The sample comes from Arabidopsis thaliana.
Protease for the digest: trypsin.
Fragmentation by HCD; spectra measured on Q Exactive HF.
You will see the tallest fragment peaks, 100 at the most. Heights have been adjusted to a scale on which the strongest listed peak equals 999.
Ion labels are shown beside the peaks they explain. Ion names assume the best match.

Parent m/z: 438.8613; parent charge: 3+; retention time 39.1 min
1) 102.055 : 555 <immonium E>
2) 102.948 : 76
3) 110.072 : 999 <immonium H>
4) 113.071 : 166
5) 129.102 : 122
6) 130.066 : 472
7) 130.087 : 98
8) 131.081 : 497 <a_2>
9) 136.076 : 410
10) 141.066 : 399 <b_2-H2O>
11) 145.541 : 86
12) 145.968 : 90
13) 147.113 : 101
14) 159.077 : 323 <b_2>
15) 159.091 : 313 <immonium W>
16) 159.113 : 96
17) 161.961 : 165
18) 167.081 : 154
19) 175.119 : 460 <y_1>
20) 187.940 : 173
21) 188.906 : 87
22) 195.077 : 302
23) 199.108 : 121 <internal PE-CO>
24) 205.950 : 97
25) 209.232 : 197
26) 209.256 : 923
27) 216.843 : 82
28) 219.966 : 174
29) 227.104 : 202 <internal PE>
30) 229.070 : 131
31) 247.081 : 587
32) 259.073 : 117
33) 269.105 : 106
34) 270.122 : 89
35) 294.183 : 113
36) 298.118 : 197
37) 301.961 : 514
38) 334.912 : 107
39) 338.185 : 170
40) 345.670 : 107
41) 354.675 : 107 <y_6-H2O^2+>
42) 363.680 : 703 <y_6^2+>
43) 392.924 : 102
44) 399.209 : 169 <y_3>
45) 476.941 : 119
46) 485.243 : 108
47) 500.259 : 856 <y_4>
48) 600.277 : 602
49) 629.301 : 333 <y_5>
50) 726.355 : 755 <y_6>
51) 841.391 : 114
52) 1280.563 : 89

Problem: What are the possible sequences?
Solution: GTEWDPETSHR, 99%